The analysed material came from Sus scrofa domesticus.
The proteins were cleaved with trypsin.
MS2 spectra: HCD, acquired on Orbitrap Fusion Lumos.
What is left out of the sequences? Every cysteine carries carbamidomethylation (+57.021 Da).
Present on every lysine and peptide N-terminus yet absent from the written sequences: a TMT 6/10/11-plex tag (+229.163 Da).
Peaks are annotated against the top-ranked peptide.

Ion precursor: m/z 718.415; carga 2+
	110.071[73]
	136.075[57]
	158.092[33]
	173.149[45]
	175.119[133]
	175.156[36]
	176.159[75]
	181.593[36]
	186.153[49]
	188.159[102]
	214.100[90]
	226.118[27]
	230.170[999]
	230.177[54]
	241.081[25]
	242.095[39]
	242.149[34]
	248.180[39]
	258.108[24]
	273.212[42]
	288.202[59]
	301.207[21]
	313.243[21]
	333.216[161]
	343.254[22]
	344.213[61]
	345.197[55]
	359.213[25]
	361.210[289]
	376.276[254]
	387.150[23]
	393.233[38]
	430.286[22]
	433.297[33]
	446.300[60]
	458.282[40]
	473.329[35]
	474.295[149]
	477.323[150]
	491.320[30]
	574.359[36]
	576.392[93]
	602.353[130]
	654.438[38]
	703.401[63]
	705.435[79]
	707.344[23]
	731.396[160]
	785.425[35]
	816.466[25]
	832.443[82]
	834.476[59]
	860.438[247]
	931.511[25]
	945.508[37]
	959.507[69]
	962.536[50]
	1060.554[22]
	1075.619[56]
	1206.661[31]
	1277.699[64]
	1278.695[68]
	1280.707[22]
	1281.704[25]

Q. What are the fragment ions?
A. y1 at 376.276, y2 at 477.323, y3 at 576.392, y4 at 705.435, y5 at 834.476, y6 at 962.536, y7 at 1075.619, b1 at 361.210, b2 at 474.295, b3 at 602.353, b4 at 731.396, b5 at 860.438, b6 at 959.507, b7 at 1060.554, y4-H2O^2 at 344.213, y5-H2O at 816.466, y6-NH3 at 945.508, a1 at 333.216, a2 at 446.300, a3 at 574.359, a4 at 703.401, a5 at 832.443, a6 at 931.511, int. LQ at 242.149, int. QE at 258.108, int. QEE at 387.150, whole tag at 230.170

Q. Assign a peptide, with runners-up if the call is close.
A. MLQEEVTK
How sure: 99%

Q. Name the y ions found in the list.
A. y1, y2, y3, y4, y5, y6 and y7.

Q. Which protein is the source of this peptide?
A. Golgin B1 (GOLGB1, A0A0B8RVV9), residues 1853 to 1860.

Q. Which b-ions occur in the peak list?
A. b1, b2, b3, b4, b5, b6 and b7.

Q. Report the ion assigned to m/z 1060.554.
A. m/z 1060.554: b7, the first 7 residues (MLQEEVT), charge 1+.